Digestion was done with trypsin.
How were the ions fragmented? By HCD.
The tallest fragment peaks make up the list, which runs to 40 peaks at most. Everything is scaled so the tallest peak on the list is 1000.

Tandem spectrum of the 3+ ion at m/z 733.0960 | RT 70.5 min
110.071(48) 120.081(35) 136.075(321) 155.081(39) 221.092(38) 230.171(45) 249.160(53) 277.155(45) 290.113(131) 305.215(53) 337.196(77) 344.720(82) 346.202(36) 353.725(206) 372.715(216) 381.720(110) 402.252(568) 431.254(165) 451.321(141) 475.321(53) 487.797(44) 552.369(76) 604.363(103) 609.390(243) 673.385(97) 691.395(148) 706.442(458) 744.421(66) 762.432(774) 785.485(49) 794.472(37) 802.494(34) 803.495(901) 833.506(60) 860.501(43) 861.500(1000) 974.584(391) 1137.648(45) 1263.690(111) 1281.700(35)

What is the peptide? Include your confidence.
{"(tmtpro)-GLESAVIYGSLPPGTK(tmtpro)": 0.99}

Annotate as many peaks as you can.
Y immonium 136.075
internal-PG 155.081
internal-YG 221.092
internal-IY-CO 249.160
internal-IY 277.155
whole tag 305.215
y4-H2O++ 344.720
y4++ 353.725
y5++ 402.252
y1 451.321
b2 475.321
y2 552.369
b3 604.363
y3 609.390
b4-H2O 673.385
b4 691.395
y4 706.442
b5-H2O 744.421
b5 762.432
y5-H2O 785.485
y5 803.495
a6 833.506
b6 861.500
b7 974.584
b8 1137.648
b10-H2O 1263.690
b10 1281.700

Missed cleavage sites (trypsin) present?
Count: 0.

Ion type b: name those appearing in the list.
b2, b3, b4, b5, b6, b7, b8 and b10.

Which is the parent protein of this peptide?
ATP-dependent RNA helicase SUPV3L1, mitochondrial (SUPV3L1, Q8IYB8), residues 389 to 404.

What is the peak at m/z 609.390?
m/z 609.390 is due to y3, that is, the last 3 residues (GTK), charge 1+.